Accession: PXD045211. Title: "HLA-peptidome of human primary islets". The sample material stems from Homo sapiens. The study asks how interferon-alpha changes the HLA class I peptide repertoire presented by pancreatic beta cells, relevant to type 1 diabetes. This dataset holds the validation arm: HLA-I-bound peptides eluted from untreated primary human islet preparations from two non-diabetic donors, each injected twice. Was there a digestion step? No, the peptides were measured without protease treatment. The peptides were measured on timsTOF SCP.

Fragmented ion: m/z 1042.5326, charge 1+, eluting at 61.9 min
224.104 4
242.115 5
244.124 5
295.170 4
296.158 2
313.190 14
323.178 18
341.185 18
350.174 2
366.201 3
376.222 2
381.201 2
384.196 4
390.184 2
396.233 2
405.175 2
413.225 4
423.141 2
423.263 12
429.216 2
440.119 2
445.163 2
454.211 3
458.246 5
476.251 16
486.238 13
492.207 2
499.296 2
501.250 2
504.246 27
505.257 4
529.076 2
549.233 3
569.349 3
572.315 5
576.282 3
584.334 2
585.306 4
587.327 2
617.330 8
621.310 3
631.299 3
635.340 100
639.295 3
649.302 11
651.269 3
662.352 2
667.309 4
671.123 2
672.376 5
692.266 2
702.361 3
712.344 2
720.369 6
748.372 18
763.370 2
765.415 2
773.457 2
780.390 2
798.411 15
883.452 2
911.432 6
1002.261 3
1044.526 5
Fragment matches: y2 +YL (295.170), y6 (635.340), y7 +Y (798.411), b4 (505.257), b6 +GS (649.302), b7 +V (748.372), b8 +Y (911.432), y3-H2O (376.222), y6-H2O (617.330), y7-H2O (780.390), b6-H2O (631.299), a6 (621.310), a7 (720.369), a8 (883.452), internal PGS-H2O (224.104), internal PGS (242.115), internal PGSV (341.185), internal SVY (350.174), internal YPGS (405.175), internal PGSVY (504.246)
Best match: MLYPGSVYL - 99%
Modifications: none | Elemental formula: C50H75N9O13S | Calculated mass: 1041.5205 Da | Mass error: +4.6 ppm | Bonds covered: 6 of 8 | Protein's organism: Homo sapiens | Precursor neutral mass: 1041.525 Da